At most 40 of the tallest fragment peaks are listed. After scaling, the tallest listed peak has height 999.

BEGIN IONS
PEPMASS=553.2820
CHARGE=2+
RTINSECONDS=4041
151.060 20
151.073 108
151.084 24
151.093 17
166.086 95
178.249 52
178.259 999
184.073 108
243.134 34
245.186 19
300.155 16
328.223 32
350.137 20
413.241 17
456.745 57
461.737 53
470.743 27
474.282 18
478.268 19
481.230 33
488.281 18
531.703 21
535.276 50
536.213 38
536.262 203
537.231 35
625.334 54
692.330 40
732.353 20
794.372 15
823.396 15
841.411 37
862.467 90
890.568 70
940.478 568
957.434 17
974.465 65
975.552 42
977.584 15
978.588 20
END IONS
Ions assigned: {"166.086": "y1", "481.230": "y4", "478.268": "b4", "625.334": "b5", "841.411": "b7", "940.478": "b8", "470.743": "b8++", "823.396": "b7-H2O", "461.737": "b8-H2O++"}
Potential peptides:
1. KTFTFDTVF, probability 98%
Error: +0.3 ppm
Explained intensity: 28%
Bonds covered: 4 of 8
From protein: Kinesin-like protein KIF3A (KIF3A, Q9Y496)
Neutral mass: 1104.549 Da

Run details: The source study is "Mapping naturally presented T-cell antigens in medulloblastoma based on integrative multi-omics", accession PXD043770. The origin of the sample is Homo sapiens. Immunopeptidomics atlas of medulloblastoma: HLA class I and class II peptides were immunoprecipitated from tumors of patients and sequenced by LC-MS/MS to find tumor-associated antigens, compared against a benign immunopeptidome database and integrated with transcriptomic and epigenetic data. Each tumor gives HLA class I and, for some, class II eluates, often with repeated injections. Recorded for this sample: material: brain tumor tissue; clinical group: medulloblastoma; extract: HLA class I immunoprecipitation (W6/32). Digestion protocol: none (no protease). Mass spectrometer: Orbitrap Fusion Lumos. Fragmentation method: CID.